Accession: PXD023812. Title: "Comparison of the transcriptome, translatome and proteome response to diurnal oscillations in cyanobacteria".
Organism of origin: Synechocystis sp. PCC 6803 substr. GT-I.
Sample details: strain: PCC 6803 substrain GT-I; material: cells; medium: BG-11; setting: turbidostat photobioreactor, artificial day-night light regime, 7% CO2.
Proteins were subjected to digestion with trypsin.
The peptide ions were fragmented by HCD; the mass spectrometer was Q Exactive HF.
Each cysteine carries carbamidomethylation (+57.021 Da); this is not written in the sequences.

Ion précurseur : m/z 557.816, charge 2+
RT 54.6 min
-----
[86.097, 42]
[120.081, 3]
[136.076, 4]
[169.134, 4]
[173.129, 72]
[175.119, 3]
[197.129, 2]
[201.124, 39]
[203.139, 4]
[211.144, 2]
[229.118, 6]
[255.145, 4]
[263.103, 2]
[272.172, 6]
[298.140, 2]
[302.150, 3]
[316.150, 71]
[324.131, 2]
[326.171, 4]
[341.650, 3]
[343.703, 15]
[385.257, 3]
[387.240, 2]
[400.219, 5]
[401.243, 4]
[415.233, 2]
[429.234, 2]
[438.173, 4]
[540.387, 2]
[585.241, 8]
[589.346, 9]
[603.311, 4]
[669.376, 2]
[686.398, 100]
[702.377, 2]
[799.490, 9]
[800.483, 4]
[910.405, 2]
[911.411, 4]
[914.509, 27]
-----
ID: SIDLPGFLPR, probability 99%
Chemical formula: C52H83N13O14
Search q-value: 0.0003
From protein: Slr0937 protein (slr0937, P74302)
Residues: 403-412
Protein's organism: Synechocystis sp.
Observed mass: 1113.617 Da
Peak labels: 86.097 [imm. L/I] | 120.081 [imm. F] | 173.129 [a2+] | 175.119 [y1+] | 201.124 [b2+] | 211.144 [internal LP] | 229.118 [internal ID] | 255.145 [y2-NH3+] | 272.172 [y2+] | 298.140 [b3-H2O+] | 302.150 [internal PGF] | 316.150 [b3+] | 326.171 [internal DLP] | 343.703 [y6++] | 385.257 [y3+] | 401.243 [a4+] | 415.233 [internal LPGF] | 429.234 [b4+] | 589.346 [y5+] | 669.376 [y6-NH3+] | 686.398 [y6+] | 914.509 [y8+]